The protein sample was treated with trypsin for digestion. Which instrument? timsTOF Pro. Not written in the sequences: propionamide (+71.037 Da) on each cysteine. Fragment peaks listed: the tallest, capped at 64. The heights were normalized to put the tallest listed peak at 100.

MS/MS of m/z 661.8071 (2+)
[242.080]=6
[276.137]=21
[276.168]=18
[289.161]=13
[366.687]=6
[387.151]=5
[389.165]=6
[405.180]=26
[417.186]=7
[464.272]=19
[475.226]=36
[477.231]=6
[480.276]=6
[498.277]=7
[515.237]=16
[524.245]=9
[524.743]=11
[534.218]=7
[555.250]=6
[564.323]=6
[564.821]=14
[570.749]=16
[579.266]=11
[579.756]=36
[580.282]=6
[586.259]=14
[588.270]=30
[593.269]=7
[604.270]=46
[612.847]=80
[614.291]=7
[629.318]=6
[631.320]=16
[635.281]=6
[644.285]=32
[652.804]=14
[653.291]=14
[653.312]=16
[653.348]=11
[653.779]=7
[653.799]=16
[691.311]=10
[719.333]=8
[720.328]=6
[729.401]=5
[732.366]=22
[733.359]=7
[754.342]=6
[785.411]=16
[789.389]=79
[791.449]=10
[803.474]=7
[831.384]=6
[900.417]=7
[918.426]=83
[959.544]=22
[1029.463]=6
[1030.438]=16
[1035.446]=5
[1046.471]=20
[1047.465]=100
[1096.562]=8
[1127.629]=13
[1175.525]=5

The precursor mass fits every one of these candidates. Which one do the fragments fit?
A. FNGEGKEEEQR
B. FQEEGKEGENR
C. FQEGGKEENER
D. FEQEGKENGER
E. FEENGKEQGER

Which one? B, FQEEGKEGENR.

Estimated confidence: 0.99
Assignments:
289.16,y2
475.23,y4
604.27,y5
732.37,y6
366.69,y6^2
789.39,y7
918.43,y8
1047.47,y9
524.25,y9^2
1175.53,y10
588.27,y10^2
276.14,b2
405.18,b3
534.22,b4
719.33,b6
586.26,y5-18
900.42,y8-18
1029.46,y9-18
1030.44,y9-17
515.24,y9-18^2
579.27,y10-18^2
579.76,y10-17^2
652.80,parent-18^2
653.29,parent-17^2
387.15,internal-QEE
524.74,y9^2+i
653.31,parent-18^2+i